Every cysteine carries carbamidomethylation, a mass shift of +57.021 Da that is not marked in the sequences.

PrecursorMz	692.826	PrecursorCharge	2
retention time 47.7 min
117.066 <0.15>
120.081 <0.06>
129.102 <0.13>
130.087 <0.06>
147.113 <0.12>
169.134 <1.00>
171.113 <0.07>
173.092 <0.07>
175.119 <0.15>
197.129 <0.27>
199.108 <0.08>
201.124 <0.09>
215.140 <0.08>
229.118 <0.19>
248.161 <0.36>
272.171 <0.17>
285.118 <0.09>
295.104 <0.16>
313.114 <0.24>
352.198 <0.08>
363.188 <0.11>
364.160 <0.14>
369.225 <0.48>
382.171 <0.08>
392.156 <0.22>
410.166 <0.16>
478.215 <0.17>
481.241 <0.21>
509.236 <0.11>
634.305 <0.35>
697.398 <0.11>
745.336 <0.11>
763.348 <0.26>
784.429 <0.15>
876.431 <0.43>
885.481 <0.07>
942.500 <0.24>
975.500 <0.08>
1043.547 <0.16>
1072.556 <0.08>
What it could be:
#1 [Gln->pyro-Glu]-QGGSPVIEGVDDTK (fairly confident)
Theoretical neutral mass: 1383.6518 Da
Intensity explained: 65%
Bond coverage: 9 of 13
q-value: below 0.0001
Protein match: Myosin VA (MYO5A, A0ABI7XB89)
Protein's organism: Felis catus
Fragment annotation:
mz,ion
129.102,y1-H2O
130.087,y1-NH3
147.113,y1
169.134,int(PV-CO)
197.129,int(PV)
248.161,y2
285.118,a4
295.104,b4-H2O
313.114,b4
363.188,y3
382.171,a5
392.156,b5-H2O
410.166,b5
478.215,y4
481.241,a6
509.236,b6
634.305,y6
745.336,y7-H2O
763.348,y7
876.431,y8
975.500,y9
1072.556,y10

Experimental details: The sample originates from Felis catus. The sample: material: brain tissue; health: healthy. Protease used: trypsin. How were the spectra acquired? On Q Exactive HF, using HCD.